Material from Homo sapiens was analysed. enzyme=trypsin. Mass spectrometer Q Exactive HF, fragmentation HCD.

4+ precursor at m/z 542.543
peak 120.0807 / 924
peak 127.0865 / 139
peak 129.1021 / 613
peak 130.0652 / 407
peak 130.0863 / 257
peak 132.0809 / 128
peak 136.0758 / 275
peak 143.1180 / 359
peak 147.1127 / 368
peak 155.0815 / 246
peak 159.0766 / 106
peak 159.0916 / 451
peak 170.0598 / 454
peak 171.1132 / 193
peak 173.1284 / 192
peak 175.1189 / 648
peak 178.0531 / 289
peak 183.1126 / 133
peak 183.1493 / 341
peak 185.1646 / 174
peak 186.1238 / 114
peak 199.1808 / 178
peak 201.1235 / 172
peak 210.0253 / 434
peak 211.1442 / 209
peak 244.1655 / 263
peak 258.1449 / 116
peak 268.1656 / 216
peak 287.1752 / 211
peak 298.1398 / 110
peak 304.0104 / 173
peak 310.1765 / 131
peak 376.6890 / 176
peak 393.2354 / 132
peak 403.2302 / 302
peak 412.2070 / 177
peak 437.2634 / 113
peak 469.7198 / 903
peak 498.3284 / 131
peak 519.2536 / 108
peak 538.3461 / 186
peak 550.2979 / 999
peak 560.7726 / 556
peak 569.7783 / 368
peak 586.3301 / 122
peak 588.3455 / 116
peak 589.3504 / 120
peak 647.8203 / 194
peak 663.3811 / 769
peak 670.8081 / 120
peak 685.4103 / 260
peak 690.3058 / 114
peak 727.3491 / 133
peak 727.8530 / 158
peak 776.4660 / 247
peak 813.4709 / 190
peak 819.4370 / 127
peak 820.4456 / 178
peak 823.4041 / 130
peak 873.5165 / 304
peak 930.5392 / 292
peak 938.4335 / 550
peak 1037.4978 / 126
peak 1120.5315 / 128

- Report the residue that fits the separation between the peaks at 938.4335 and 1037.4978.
  They sit 99.0643 apart, and that matches valine (V) (residue mass 99.0684).

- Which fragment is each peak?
  175.1189 y_1
403.2302 y_3
550.2979 y_4
663.3811 y_5
776.4660 y_6
873.5165 y_7
437.2634 y_7++
930.5392 y_8
393.2354 b_3
376.6890 b_6++
823.4041 b_7
412.2070 b_7++
938.4335 b_8
469.7198 b_8++
1037.4978 b_9
519.2536 b_9++
569.7783 b_10++
647.8203 b_12++
1120.5315 b_10-H2O
560.7726 b_10-H2O++
127.0865 int(GP-CO)
155.0815 int(GP)
173.1284 int(VT-CO)
183.1126 int(VT-H2O)
183.1493 int(PL-CO)
201.1235 int(VT)
211.1442 int(PL)
258.1449 int(TVG)
268.1656 int(GPL)
120.0807 imm(F)

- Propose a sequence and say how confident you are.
  RHVTEEADVTVGPLIFLDR
Est. probability: 99%

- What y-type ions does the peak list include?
  y1, y3, y4, y5, y6, y7 and y8.